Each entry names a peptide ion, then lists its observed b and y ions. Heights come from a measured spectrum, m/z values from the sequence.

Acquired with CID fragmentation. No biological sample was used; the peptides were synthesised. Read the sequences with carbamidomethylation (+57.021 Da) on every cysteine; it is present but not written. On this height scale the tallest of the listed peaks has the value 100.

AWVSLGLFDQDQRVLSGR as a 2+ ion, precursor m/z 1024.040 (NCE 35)
319.172: 2 <y3>
357.192: 2 <b3>
432.257: 5 <y4>
444.224: 2 <b4>
529.789: 20 <y9++>
531.325: 9 <y5>
557.308: 3 <b5>
587.302: 3 <y10++>
614.330: 4 <b6>
660.836: 5 <y11++>
687.426: 3 <y6>
717.378: 5 <y12++>
727.414: 10 <b7>
745.889: 7 <y13++>
802.431: 6 <y14++>
808.415: 2 <b14++>
815.485: 100 <y7>
845.947: 12 <y15++>
874.482: 8 <b8>
895.481: 10 <y16++>
908.473: 2 <b16++>
930.512: 5 <y8>
936.984: 2 <b17++>
988.521: 6 <y17++>
989.509: 9 <b9>
1058.570: 58 <y9>
1117.568: 3 <b10>
1173.597: 4 <y10>
1232.595: 20 <b11>
1320.666: 4 <y11>
1360.653: 1 <b12>
1433.750: 2 <y12>
1490.771: 3 <y13>
1516.754: 6 <b13>
1603.855: 1 <y14>
1615.823: 4 <b14>
1690.887: 1 <y15>
1728.907: 5 <b15>
1789.956: 1 <y16>
1815.939: 2 <b16>
1872.960: 8 <b17>

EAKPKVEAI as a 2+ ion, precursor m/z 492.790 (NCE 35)
201.087: 6 <b2>
203.139: 18 <y2>
213.621: 1 <b4++>
280.176: 1 <y5++>
327.203: 4 <b6++>
328.703: 1 <y6++>
329.182: 3 <b3>
332.182: 5 <y3>
392.750: 26 <y7++>
426.235: 2 <b4>
427.243: 23 <b8++>
428.269: 58 <y8++>
431.250: 3 <y4>
554.330: 2 <b5>
559.345: 4 <y5>
653.398: 7 <b6>
656.398: 100 <y6>
782.441: 8 <b7>
784.493: 7 <y7>
853.478: 8 <b8>
855.530: 1 <y8>

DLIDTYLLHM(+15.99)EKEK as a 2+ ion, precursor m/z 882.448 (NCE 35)
276.155: 7 <y2>
342.202: 10 <b3>
404.250: 17 <y3>
457.229: 10 <b4>
465.739: 3 <y7++>
522.281: 6 <y8++>
533.293: 15 <y4>
558.277: 12 <b5>
603.813: 6 <y9++>
616.305: 19 <b10++>
654.337: 92 <y10++>
680.328: 63 <y5>
711.850: 40 <y11++>
721.340: 29 <b6>
744.874: 4 <b12++>
768.392: 59 <y12++>
809.395: 93 <b13++>
817.387: 100 <y6>
824.934: 66 <y13++>
834.424: 39 <b7>
930.471: 67 <y7>
947.508: 23 <b8>
1043.555: 51 <y8>
1084.567: 40 <b9>
1206.619: 28 <y9>
1231.603: 14 <b10>
1307.666: 23 <y10>
1360.645: 32 <b11>
1422.693: 26 <y11>
1488.740: 17 <b12>
1535.777: 5 <y12>
1617.783: 4 <b13>

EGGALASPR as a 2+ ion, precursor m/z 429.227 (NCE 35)
175.119: 8 <y1>
187.071: 2 <b2>
244.093: 2 <b3>
272.166: 37 <y5++>
272.172: 37 <y2>
307.685: 2 <y6++>
315.130: 11 <b4>
336.195: 3 <y7++>
359.204: 100 <y3>
364.706: 3 <y8++>
499.251: 15 <b6>
543.325: 36 <y5>
586.283: 4 <b7>
614.362: 3 <y6>
671.383: 3 <y7>
683.336: 1 <b8>
728.405: 1 <y8>

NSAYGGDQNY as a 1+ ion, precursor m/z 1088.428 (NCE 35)
424.183: 6 <y3>
436.183: 4 <b4>
493.204: 2 <b5>
539.210: 4 <y4>
550.226: 3 <b6>
596.231: 6 <y5>
653.253: 59 <y6>
665.253: 23 <b7>
793.311: 29 <b8>
816.316: 100 <y7>
887.353: 41 <y8>
907.354: 58 <b9>
974.385: 16 <y9>

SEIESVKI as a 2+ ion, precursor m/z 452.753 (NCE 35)
132.102: 6 <y1>
217.082: 54 <b2>
260.197: 18 <y2>
288.174: 1 <y5++>
330.166: 17 <b3>
344.716: 14 <y6++>
359.265: 4 <y3>
387.206: 33 <b7++>
409.237: 5 <y7++>
446.297: 16 <y4>
459.209: 3 <b4>
546.241: 3 <b5>
575.340: 36 <y5>
645.309: 34 <b6>
688.424: 100 <y6>
773.404: 36 <b7>
817.467: 1 <y7>

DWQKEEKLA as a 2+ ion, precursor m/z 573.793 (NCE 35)
203.139: 11 <y2>
295.163: 1 <y5++>
302.114: 27 <b2>
331.234: 9 <y3>
344.158: 1 <b5++>
359.211: 1 <y6++>
408.680: 1 <b6++>
423.240: 5 <y7++>
430.172: 11 <b3>
460.277: 12 <y4>
472.727: 8 <b7++>
516.280: 100 <y8++>
529.269: 94 <b8++>
558.267: 4 <b4>
589.319: 8 <y5>
687.310: 13 <b5>
717.414: 33 <y6>
816.352: 28 <b6>
845.473: 18 <y7>
944.447: 41 <b7>
1057.531: 1 <b8>

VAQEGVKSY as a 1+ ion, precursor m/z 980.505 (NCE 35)
299.171: 3 <b3>
397.208: 45 <y3>
428.214: 7 <b4>
485.235: 19 <b5>
496.277: 36 <y4>
553.298: 22 <y5>
584.304: 61 <b6>
682.341: 13 <y6>
712.399: 14 <b7>
799.431: 100 <b8>
810.399: 7 <y7>
881.436: 5 <y8>

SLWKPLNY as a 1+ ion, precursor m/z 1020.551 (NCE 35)
296.124: 6 <y2>
387.203: 61 <b3>
409.208: 2 <y3>
506.261: 100 <y4>
515.298: 19 <b4>
612.350: 13 <b5>
634.356: 75 <y5>
725.434: 36 <b6>
820.435: 58 <y6>
839.477: 70 <b7>
933.519: 2 <y7>

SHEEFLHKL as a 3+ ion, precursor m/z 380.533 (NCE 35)
113.053: 1 <b2++>
132.102: 5 <y1>
199.132: 10 <y3++>
225.098: 33 <b2>
242.095: 1 <b4++>
255.674: 8 <y4++>
260.197: 15 <y2>
315.630: 14 <b5++>
329.208: 23 <y5++>
354.141: 10 <b3>
372.172: 100 <b6++>
393.729: 3 <y6++>
397.256: 56 <y3>
440.701: 7 <b7++>
458.250: 33 <y7++>
483.183: 28 <b4>
504.749: 23 <b8++>
510.340: 12 <y4>
526.780: 9 <y8++>
630.252: 42 <b5>
657.408: 3 <y5>
743.336: 4 <b6>
786.451: 1 <y6>
880.395: 2 <b7>
915.493: 1 <y7>

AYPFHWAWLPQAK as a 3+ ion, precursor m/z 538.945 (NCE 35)
218.150: 1 <y2>
222.134: 1 <y4++>
235.108: 14 <b2>
278.676: 1 <y5++>
332.160: 1 <b3>
346.208: 1 <y3>
371.716: 1 <y6++>
401.687: 1 <b6++>
407.235: 1 <y7++>
437.206: 2 <b7++>
443.261: 6 <y4>
479.229: 1 <b4>
500.274: 1 <y8++>
530.245: 5 <b8++>
556.345: 2 <y5>
568.804: 1 <y9++>
586.787: 8 <b9++>
616.288: 1 <b5>
635.314: 1 <b10++>
642.338: 1 <y10++>
690.864: 100 <y11++>
699.343: 1 <b11++>
742.425: 3 <y6>
802.367: 1 <b6>
813.462: 1 <y7>
999.541: 1 <y8>
1059.484: 1 <b8>
1172.568: 1 <b9>

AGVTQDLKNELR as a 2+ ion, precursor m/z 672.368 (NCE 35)
228.134: 4 <b3>
288.203: 70 <y2>
329.182: 11 <b4>
386.737: 1 <y6++>
407.227: 1 <b8++>
417.246: 14 <y3>
444.251: 5 <y7++>
457.241: 5 <b5>
464.248: 1 <b9++>
508.280: 8 <y8++>
528.770: 3 <b10++>
531.289: 67 <y4>
558.804: 100 <y9++>
572.267: 20 <b6>
585.312: 2 <b11++>
608.338: 25 <y10++>
636.849: 19 <y11++>
659.383: 46 <y5>
685.352: 11 <b7>
772.468: 60 <y6>
813.446: 6 <b8>
887.495: 68 <y7>
927.489: 6 <b9>
1015.553: 33 <y8>
1056.532: 61 <b10>
1116.601: 22 <y9>
1169.616: 15 <b11>
1215.669: 1 <y10>

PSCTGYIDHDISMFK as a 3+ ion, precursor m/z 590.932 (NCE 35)
185.092: 3 <b2>
213.114: 1 <y3++>
294.181: 4 <y2>
313.173: 1 <y5++>
345.123: 2 <b3>
425.222: 2 <y3>
439.215: 21 <y7++>
446.170: 2 <b4>
496.729: 8 <y8++>
503.192: 2 <b5>
512.254: 7 <y4>
516.216: 5 <b9++>
553.271: 6 <y9++>
573.730: 23 <b10++>
625.338: 11 <y5>
630.272: 2 <b11++>
634.803: 4 <y10++>
663.313: 19 <y11++>
666.255: 8 <b6>
673.788: 7 <b12++>
713.837: 24 <y12++>
739.308: 5 <b13++>
740.365: 14 <y6>
779.339: 4 <b7>
793.853: 66 <y13++>
812.842: 3 <b14++>
837.369: 100 <y14++>
877.424: 7 <y7>
894.366: 9 <b8>
992.451: 10 <y8>
1031.425: 1 <b9>
1105.535: 3 <y9>
1146.452: 1 <b10>
1259.536: 1 <b11>
1268.598: 1 <y10>
1325.620: 1 <y11>
1346.568: 1 <b12>
1426.667: 1 <y12>
1477.609: 1 <b13>